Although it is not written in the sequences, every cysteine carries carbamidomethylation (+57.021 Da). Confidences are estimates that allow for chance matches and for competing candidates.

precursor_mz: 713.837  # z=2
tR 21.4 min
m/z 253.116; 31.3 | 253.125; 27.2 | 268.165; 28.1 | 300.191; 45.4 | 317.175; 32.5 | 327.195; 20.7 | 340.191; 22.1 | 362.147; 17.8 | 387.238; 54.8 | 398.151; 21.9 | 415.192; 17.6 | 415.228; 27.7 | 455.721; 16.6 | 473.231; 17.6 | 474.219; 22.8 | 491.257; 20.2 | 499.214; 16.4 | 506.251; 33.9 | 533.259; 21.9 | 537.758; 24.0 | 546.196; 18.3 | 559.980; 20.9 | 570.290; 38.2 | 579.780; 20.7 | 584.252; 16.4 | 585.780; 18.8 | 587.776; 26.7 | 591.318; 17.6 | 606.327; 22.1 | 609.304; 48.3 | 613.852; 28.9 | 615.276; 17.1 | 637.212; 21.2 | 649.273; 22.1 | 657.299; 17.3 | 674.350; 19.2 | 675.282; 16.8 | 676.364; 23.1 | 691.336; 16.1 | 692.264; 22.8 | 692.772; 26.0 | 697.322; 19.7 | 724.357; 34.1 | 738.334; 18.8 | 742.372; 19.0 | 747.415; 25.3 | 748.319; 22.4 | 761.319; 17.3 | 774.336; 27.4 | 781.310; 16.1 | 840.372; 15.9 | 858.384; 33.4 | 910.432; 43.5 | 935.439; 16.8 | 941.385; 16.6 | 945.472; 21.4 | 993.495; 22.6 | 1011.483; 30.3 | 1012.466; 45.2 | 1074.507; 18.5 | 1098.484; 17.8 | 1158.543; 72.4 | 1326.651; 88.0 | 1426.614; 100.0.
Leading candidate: NVLENPGWYTAY
P(correct): 0.65
Measured neutral mass: 1425.659 Da
Peak labels: b8 (910.432), b5 (570.290), b7 (724.357), y2 (253.116), y4-H2O (499.214)

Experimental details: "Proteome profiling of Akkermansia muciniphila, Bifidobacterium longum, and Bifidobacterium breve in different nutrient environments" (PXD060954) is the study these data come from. The sample is from Akkermansia muciniphila ATCC BAA-835. Recorded for this sample: strain: ATCC BAA-835; treatment: monoculture; medium: BHI base medium; material: cell pellet; time: 24 h. Protease for the digest: trypsin. Analysis was carried out on timsTOF Pro.